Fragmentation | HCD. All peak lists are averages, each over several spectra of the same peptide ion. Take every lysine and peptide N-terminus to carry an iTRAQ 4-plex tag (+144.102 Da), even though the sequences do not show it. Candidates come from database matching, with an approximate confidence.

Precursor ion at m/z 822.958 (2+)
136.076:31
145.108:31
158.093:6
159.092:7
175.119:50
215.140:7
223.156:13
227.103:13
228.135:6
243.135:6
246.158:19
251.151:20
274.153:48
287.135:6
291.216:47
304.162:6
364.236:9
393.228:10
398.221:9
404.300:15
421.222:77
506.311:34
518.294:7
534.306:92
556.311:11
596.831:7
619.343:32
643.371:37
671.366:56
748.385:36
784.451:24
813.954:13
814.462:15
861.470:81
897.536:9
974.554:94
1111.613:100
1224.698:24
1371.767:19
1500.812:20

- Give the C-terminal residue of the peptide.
  Arginine [R].

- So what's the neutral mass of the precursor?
  1643.901 Da, obtained as 2 × (m/z − 1.00728).

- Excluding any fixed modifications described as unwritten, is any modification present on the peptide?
  No, there is none to report.

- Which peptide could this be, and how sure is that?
  1. EFLHLIETTIER	confident

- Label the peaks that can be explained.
  1111.613 y9, 974.554 y8, 534.306 b3, 861.470 y7, 421.222 b2, 671.366 b4, 175.119 y1, 274.153 b1, 643.371 a4, 748.385 y6, 506.311 a3, 619.343 y5, 145.108 cleaved tag, 1224.698 y10, 784.451 b5, 251.151 int. LH, 1371.767 y11, 246.158 a1, 814.462 parent-H2O^2 iso1, 813.954 parent-H2O^2, 223.156 int. LH-CO, 556.311 y9^2, 393.228 a2, 897.536 b6, 364.236 int. LHL, 398.221 int. FLH, 518.294 y4, 215.140 int. TI, 243.135 int. IE, 304.162 y2, 287.135 y2-NH3, 158.093 y1-NH3

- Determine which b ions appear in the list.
  b1, b2, b3, b4, b5 and b6.

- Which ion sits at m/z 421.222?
  The ion observed at m/z 421.222 is b2. It represents the first 2 residues (EF), charge 1+.